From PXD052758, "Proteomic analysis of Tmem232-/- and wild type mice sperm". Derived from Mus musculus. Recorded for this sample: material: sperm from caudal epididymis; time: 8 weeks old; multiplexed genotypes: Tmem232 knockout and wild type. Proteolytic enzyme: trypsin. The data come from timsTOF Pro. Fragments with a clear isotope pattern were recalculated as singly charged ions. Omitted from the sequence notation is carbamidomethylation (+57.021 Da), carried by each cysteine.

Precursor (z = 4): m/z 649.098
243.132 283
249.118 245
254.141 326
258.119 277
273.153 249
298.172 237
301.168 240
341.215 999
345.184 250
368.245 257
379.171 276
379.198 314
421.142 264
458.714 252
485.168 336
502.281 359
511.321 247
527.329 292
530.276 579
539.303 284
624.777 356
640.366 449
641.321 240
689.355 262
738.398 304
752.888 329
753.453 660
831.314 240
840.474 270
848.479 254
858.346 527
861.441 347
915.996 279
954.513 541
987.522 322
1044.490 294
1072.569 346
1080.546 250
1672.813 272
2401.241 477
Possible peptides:
  CKAAVAWEAGKPLSIEEIEVAPPK	0.90
Modified residues: only the fixed ones
Calculated monoisotopic mass: 2592.3622 Da
Matched intensity: 28%
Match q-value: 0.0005
Organism: Mus musculus
Observed mass: 2592.363 Da
Order taken from the database: C1-V5, A6-E8, A9-G10, K11-E17, V20-A21, P22-K24
Peak identities: y(3) 341.215, b(8)(2+) 458.714, a(5) 502.281, y(5) 511.321, b(5) 530.276, y(6) 640.366, y(7) 753.453, b(10) 1044.490